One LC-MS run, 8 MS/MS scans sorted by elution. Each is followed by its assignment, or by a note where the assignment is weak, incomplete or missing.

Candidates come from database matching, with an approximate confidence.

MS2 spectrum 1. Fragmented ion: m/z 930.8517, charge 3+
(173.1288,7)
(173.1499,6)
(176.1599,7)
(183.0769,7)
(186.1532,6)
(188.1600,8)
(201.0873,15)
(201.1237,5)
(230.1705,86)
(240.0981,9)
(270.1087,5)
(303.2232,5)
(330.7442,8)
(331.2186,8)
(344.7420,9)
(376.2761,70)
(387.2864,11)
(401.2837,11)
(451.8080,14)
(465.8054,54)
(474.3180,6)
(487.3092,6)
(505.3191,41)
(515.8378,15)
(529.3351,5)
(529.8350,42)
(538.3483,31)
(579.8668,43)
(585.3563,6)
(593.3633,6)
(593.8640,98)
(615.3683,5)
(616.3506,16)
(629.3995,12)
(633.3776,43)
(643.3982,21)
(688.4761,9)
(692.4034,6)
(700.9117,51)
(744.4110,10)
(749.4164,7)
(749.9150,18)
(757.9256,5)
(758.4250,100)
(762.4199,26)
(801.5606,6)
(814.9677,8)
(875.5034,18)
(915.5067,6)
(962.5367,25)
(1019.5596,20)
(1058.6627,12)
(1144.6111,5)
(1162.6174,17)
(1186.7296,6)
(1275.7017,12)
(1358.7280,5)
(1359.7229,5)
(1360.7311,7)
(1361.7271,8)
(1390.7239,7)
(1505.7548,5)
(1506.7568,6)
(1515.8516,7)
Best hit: [+229.1629]-TK[+229.1629]LEQQVDDLE[+14.0157]GSLEQEK[+229.1629] (probable)
Assigned peaks: b9++ 758.43 | b6++ 593.86 | cleaved tag 230.17 | y1 376.28 | b4++ 465.81 | b8++ 700.91 | y3 633.38 | b5++ 529.84 | y2 505.32 | y4 762.42 | y6 962.54 | b7++ 643.40 | y7 1019.56 | b9-NH3++ 749.92 | y5 875.50 | y8 1162.62 | y3-NH3 616.35 | internal E[+14.0157]G 201.09 | b5 1058.66 | y9 1275.70 | b3++ 401.28 | y4-H2O 744.41 | b2++ 344.74 | b2 688.48 | b1 331.22 | b10++ 814.97 | b9-H2O++ 749.42 | internal SL-CO 173.13 | y10 1390.72 | internal E[+14.0157]G-H2O 183.08 | b9 1515.85 | b3 801.56 | b6 1186.73 | b8-NH3++ 692.40 | y2-H2O 487.31 | b6-NH3++ 585.36 | y11 isotope 1506.76 | y11 1505.75 | internal SL 201.12 | y3-H2O 615.37 | y8-H2O 1144.61 | a1 303.22

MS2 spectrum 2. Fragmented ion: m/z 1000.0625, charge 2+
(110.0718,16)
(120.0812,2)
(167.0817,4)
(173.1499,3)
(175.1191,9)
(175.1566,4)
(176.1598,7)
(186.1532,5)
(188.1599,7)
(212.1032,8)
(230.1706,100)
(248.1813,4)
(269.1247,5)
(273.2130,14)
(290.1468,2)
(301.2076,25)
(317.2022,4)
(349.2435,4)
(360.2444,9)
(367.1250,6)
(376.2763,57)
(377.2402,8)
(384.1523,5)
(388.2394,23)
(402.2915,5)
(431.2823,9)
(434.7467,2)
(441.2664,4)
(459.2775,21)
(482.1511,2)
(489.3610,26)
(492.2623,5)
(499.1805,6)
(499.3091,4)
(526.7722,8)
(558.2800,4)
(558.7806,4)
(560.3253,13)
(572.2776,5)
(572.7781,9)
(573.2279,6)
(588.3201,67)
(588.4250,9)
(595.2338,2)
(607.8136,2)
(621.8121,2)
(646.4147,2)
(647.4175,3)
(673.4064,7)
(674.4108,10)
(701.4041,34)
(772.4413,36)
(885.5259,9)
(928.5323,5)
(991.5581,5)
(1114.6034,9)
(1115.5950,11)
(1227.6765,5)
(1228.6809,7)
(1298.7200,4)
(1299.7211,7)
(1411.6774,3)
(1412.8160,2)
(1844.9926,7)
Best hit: [+229.1629]-ASAELALGEN[-17.0265]NEVLK[+229.1629] (outside chance); or [+229.1629]-ASAELALGENN[-17.0265]EVLK[+229.1629] (outside chance)
Assigned peaks (best match): cleaved tag 230.17 | b4 588.32 | y1 376.28 | b6 772.44 | b5 701.40 | y2 489.36 | b1 301.21 | b2 388.24 | b3 459.28 | a1 273.21 | a4 560.33 | y8 1114.60 | b7 885.53 | a3 431.28 | y3 588.43 | a2 360.24 | y9 isotope 1228.68 | a5 673.41 | y6 928.53 | y9 1227.68 | b3-H2O 441.27 | y10 1298.72

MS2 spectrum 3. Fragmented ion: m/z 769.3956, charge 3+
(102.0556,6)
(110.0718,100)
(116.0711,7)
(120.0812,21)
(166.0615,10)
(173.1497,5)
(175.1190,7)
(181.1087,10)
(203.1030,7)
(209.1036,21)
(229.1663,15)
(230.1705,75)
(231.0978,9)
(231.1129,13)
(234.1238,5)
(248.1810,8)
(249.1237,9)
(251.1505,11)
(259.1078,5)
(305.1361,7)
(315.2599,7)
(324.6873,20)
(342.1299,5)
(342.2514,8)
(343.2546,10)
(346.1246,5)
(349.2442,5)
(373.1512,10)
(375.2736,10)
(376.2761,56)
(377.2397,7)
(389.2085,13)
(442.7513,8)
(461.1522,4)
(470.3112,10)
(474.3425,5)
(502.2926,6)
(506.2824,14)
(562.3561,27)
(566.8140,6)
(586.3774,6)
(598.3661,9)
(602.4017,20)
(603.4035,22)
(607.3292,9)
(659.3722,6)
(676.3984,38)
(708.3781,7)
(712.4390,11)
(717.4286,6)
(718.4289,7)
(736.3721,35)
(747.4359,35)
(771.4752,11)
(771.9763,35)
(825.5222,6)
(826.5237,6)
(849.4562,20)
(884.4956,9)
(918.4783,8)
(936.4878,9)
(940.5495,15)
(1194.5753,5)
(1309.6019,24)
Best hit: [+229.1629]-FETEISE[+14.0157]DDIHANWK[+229.1629] (favoured); or [+229.1629]-FETEISED[+14.0157]DIHANWK[+229.1629] (outside chance)
Assigned peaks (best match): imm H 110.07 | cleaved tag 230.17 | y1 376.28 | y3 676.40 | y4 747.44 | b4 736.37 | y2 562.36 | b9 1309.60 | imm F 120.08 | internal HA 209.10 | b5 849.46 | b2 506.28 | internal IH 251.15 | internal HA-CO 181.11 | internal ET 231.10 | b3 607.33 | b6 936.49 | y5 884.50 | b6-H2O 918.48 | y5++ 442.75 | b1 377.24 | a4 708.38 | internal ET-CO 203.10 | y3-NH3 659.37 | imm E 102.06 | b8 1194.58 | a1 349.24 | internal SE[+14.0157]D 346.12 | internal SE[+14.0157]DD 461.15

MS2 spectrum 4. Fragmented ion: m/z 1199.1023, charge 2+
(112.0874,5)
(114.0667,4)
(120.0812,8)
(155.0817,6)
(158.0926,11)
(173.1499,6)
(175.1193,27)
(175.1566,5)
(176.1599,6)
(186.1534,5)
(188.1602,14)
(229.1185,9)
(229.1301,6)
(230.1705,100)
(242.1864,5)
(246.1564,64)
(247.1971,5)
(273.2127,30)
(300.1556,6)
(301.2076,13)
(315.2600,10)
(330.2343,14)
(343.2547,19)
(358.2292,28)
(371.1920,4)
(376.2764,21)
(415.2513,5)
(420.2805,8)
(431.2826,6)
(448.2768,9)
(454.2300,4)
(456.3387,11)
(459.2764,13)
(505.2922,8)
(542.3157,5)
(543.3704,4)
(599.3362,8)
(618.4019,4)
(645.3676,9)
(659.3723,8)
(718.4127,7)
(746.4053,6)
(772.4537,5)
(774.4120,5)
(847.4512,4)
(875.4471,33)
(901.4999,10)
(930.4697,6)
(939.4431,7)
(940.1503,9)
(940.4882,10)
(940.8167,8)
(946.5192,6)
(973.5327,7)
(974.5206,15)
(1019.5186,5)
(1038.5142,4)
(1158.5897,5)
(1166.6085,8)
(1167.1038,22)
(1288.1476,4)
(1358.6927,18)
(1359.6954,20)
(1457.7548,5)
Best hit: [+229.1629]-QTM[+15.9949]GFEVPGLTSEENGLSVR with an M+1 precursor (probable)
Assigned peaks: cleaved tag 230.17 | b6-CH4SO 875.45 | b1 358.23 | y1 175.12 | parent-CH4SO++ isotope 1167.10 | y13 isotope 1359.70 | y13 1358.69 | b7-CH4SO 974.52 | a1 330.23 | b2 459.28 | y1-NH3 158.09 | y6 645.37 | b4-CH4SO 599.34 | imm F 120.08 | parent-CH4SO++ 1166.61 | b6 939.44 | b5-CH4SO 746.41 | a2 431.28 | imm R-NH3 112.09 | y7 774.41 | y14 1457.75 | b3-CH4SO 542.32 | b7 1038.51

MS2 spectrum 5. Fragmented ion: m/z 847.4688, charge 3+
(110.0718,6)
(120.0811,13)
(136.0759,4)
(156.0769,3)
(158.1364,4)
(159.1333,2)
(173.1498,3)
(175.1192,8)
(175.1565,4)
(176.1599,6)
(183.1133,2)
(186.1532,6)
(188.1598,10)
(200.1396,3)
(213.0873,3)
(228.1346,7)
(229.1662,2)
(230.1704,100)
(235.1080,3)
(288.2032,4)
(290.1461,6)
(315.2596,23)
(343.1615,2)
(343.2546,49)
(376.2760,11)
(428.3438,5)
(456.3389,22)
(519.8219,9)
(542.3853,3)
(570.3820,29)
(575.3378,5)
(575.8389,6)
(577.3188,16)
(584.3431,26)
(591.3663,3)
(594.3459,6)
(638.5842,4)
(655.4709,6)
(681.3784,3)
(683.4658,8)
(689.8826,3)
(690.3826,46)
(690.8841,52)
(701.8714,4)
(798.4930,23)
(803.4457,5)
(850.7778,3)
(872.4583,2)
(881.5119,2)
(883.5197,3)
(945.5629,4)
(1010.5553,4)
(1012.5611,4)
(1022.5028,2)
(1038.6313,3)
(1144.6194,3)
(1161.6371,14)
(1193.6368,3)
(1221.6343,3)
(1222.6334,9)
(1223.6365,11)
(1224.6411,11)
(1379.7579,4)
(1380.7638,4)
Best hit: [+229.1629]-LINIDFTDPDESK[+229.1629]W[+31.9898]K[+229.1629] (probable)
Assigned peaks: cleaved tag 230.17 | y7++ isotope 690.88 | b1 343.25 | y7++ 690.38 | b3 570.38 | y5++ 584.34 | a1 315.26 | b5 798.49 | b2 456.34 | y2-NH3 577.32 | b8 1161.64 | imm F 120.08 | y1 376.28 | y4++ 519.82 | b4 683.47 | internal IN 228.13 | a4 655.47 | y5-H2O++ isotope 575.84 | y2 594.35 | y5-H2O++ 575.34 | a2 428.34 | y7 isotope 1380.76 | y7 1379.76 | b6 945.56 | a3 542.39 | internal IN-CO 200.14 | internal DP 213.09 | y7-H2O++ 681.38 | y4 1038.63 | b8-NH3 1144.62 | internal NID 343.16

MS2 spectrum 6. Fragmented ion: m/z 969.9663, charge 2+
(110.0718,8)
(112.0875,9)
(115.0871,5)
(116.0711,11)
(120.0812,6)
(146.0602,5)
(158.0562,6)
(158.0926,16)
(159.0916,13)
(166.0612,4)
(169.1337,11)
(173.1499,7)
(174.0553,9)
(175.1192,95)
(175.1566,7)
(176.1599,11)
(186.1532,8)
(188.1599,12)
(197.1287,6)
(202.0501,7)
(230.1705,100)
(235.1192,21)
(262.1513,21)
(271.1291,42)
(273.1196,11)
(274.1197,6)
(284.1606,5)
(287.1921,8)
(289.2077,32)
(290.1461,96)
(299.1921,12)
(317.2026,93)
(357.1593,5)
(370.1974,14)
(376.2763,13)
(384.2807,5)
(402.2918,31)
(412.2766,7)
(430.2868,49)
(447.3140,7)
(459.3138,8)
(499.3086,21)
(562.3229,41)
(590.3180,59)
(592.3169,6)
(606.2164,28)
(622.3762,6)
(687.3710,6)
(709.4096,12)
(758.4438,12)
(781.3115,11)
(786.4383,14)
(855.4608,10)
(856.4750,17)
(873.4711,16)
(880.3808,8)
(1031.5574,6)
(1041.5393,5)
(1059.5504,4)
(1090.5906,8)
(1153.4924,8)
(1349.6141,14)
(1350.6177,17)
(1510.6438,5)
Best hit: [+229.1629]-SLC[+57.0215]PVSWVSAW[+31.9898]DDR (probable)
Assigned peaks: cleaved tag 230.17 | y2 290.15 | y1 175.12 | b1 317.20 | b3 590.32 | b2 430.29 | a3 562.32 | a1 289.21 | a2 402.29 | y4-NH3 606.22 | y11 isotope 1350.62 | y1-NH3 158.09 | b6 873.47 | b5 786.44 | y11 1349.61 | imm W 159.09 | a5 758.44 | y2-NH3 273.12 | internal PV-CO 169.13 | y6 781.31 | b6-H2O 855.46 | imm R-NH3 112.09 | y9 1153.49 | y7 880.38 | b2-H2O 412.28 | internal SW 274.12 | b4 687.37 | internal PV 197.13 | a7 1031.56 | internal C[+57.0215]PV 357.16 | internal PVS 284.16 | b7-H2O 1041.54 | b7 1059.55

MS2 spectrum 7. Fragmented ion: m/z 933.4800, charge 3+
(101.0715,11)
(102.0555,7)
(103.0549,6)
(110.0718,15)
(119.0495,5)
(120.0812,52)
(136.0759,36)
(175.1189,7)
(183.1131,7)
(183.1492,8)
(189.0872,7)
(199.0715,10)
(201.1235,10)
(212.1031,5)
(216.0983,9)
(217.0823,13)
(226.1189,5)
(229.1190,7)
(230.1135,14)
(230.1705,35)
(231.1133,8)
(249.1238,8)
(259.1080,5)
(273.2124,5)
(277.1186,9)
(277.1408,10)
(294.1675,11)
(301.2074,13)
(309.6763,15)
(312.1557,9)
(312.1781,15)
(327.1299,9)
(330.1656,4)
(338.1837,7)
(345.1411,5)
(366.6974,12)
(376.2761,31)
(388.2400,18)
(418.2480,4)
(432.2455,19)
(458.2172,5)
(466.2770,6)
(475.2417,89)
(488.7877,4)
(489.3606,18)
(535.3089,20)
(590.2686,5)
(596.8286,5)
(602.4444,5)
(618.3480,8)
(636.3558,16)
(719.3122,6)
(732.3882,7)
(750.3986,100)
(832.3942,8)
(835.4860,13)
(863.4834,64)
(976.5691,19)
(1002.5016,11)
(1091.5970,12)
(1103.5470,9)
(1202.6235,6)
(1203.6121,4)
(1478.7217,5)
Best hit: [+229.1629]-ASFTNIIDTQFEVTGLLEDHRY (secure)
Assigned peaks: b5 750.40 | y3 475.24 | b6 863.48 | imm F 120.08 | imm Y 136.08 | cleaved tag 230.17 | b3 535.31 | b7 976.57 | b2 388.24 | b4 636.36 | imm H 110.07 | internal TQ 230.11 | b1 301.21 | internal DT 217.08 | a6 835.49 | b8 1091.60 | y8 1002.50 | internal HR 294.17 | imm Q 101.07 | internal VT 201.12 | internal DT-H2O 199.07 | internal DTQ-H2O 327.13 | internal FE 277.12 | y9 1103.55 | internal IDT-H2O 312.16 | internal TN 216.10 | y6 832.39 | b4-H2O 618.35 | internal FT 249.12 | internal FT-H2O 231.11 | y2 338.18 | internal VT-H2O 183.11 | internal DT-CO 189.09 | imm E 102.06 | b5-H2O 732.39 | internal ID 229.12 | y10 1202.62 | y5 719.31 | y4 590.27 | internal FE-H2O 259.11 | y12 1478.72 | internal TQ-H2O 212.10 | a1 273.21 | internal DTQ 345.14 | y3-NH3 458.22 | internal IDT 330.17

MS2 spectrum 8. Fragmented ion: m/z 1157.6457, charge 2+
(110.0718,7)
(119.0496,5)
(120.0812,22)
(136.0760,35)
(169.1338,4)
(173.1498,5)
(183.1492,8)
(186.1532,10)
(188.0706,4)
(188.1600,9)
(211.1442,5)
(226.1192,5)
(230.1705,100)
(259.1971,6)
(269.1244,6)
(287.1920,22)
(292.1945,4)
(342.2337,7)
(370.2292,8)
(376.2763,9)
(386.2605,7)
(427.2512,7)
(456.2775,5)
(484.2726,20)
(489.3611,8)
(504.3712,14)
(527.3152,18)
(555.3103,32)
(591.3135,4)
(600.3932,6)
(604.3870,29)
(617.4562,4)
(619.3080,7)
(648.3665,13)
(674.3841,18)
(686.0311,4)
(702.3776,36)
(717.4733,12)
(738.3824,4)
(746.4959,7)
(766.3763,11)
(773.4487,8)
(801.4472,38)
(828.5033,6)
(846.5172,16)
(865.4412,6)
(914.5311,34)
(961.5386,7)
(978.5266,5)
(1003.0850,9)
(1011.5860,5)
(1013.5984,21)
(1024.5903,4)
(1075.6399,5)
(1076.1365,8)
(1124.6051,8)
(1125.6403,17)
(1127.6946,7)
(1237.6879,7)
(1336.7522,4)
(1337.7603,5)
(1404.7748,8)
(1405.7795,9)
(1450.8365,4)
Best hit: [+229.1629]-GM[+15.9949]GGAFVLVLYDEIK[+100.0160]K[+229.1629] (favoured)
Assigned peaks: cleaved tag 230.17 | b7-CH4SO 801.45 | b6-CH4SO 702.38 | imm Y 136.08 | b8-CH4SO 914.53 | b5-CH4SO 555.31 | y2 604.39 | b1 287.19 | imm F 120.08 | b9-CH4SO 1013.60 | b4-CH4SO 484.27 | parent-CH4SO++ 1125.64 | y4 846.52 | y3 717.47 | b6 766.38 | y1 376.28 | b12-CH4SO isotope 1405.78 | y6 1124.61 | b2-CH4SO 370.23 | b12-CH4SO 1404.77 | y5 961.54 | b3-CH4SO 427.25 | y7 1237.69 | b5 619.31 | b7 865.44 | a1 259.20 | y4-H2O 828.50 | b8 978.53 | y8 isotope 1337.76 | a6 738.38 | a5 591.31 | y8 1336.75

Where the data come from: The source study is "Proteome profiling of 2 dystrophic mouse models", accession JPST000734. The origin of the sample is Mus musculus. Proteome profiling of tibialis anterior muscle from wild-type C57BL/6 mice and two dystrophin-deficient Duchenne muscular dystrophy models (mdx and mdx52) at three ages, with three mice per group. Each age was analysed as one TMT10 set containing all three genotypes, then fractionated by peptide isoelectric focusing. The sample: strain: C57BL/6 background; material: tibialis anterior muscle; health: mixed: healthy and Duchenne muscular dystrophy models; multiplexed genotypes: wild type, mdx, mdx52 (3 mice each); fraction: IEF fraction 33. The protease used was trypsin. The peptide ions were fragmented by HCD; the mass spectrometer was Q Exactive.